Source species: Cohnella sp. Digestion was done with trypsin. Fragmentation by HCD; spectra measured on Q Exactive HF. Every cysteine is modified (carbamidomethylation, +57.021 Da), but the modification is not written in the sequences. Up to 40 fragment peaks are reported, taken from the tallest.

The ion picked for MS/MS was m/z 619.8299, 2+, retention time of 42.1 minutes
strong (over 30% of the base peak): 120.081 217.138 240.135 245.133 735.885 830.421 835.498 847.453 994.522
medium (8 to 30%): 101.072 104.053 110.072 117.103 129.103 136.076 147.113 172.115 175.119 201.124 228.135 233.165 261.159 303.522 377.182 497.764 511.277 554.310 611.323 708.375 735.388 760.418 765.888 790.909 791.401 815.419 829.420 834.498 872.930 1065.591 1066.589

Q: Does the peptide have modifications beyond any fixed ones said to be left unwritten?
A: Modifications to report: none.

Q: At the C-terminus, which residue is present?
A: K, lysine.

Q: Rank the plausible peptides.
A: MLFSGDEALKK
Chance of being right: 99%
Next best: none

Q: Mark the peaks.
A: 104.053 (immonium M), 120.081 (immonium F), 129.103 (y1-18), 147.113 (y1), 217.138 (a2), 233.165 (int(LF-28)), 245.133 (b2), 261.159 (int(LF)), 497.764 (y9^2+), 554.310 (y10^2+), 760.418 (y7), 830.421 (y8-17), 847.453 (y8), 994.522 (y9)

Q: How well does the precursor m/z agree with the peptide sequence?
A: The mass error is +6.1 ppm, as the calculated m/z is 619.8261.

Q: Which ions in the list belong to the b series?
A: b2.